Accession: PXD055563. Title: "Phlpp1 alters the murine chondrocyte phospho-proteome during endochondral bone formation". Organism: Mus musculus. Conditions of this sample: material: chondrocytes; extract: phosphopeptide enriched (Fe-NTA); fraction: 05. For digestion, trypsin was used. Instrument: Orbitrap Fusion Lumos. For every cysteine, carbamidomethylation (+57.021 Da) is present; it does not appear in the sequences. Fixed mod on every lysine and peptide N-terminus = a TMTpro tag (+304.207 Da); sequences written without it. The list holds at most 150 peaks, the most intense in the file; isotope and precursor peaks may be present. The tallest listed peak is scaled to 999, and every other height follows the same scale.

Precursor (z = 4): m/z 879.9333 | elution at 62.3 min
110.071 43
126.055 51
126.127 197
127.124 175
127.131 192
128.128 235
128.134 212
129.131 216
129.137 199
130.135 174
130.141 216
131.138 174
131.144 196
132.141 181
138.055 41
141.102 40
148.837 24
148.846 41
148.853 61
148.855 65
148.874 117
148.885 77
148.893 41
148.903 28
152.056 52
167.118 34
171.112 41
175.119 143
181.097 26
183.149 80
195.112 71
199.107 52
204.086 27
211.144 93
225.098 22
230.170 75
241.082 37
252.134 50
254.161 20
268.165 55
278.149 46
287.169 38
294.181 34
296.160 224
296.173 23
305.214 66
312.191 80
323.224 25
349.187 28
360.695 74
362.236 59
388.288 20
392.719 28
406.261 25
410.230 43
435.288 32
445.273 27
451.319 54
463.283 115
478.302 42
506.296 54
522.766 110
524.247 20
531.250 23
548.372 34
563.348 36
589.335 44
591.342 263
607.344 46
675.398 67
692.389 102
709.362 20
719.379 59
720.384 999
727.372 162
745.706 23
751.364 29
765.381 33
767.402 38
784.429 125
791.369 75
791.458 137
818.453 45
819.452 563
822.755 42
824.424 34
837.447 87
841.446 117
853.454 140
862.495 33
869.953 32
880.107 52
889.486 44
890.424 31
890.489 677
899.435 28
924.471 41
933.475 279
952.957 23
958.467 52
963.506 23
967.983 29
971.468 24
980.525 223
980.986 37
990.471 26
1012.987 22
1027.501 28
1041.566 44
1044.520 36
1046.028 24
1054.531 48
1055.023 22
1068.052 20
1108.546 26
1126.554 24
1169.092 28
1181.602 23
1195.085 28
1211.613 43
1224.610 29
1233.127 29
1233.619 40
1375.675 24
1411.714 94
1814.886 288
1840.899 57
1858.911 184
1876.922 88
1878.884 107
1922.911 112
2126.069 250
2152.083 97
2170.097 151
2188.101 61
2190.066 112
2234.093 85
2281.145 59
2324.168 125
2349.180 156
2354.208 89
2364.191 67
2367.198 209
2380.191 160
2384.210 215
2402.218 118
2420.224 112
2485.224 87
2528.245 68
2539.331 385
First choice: GTQEVAPPTPLTPTSHTANTS[Phospho]PRPVSGM[Oxidation]ER
How sure: very low
Competing matches: GTQEVAPPT[Phospho]PLTPTSHTANTSPRPVSGM[Oxidation]ER [very low]; GTQEVAPPTPLT[Phospho]PTSHTANTSPRPVSGM[Oxidation]ER [very low]; GTQEVAPPTPLTPTS[Phospho]HTANTSPRPVSGM[Oxidation]ER [very low]
Measured neutral mass: 3515.704 Da
Labelled peaks for the first candidate:
175.119,y1
791.369,y7
1044.520,y9
522.766,y9++
362.236,b1
463.283,b2
591.342,b3
720.384,b4
819.452,b5
890.489,b6
531.250,y5-CH4SO
727.372,y7-CH4SO
980.525,y9-CH4SO
1027.501,y9-NH3
1922.911,y18-H3PO4
2234.093,y21-H3PO4
445.273,b2-H2O
2188.101,b19-NH3
435.288,a2
563.348,a3
692.389,a4
791.458,a5
862.495,a6
268.165,int VAP
278.149,int PPT-H2O
294.181,int TPL-H2O
296.160,int PPT
312.191,int TPL
506.296,int PPTPL
524.247,int PTSHT
607.344,int PPTPLT
110.071,H immonium
305.214,whole tag
126.127,reporter ion
127.124,reporter ion
127.131,reporter ion
128.128,reporter ion
128.134,reporter ion
129.131,reporter ion
129.137,reporter ion
130.135,reporter ion
130.141,reporter ion
131.138,reporter ion
131.144,reporter ion
132.141,reporter ion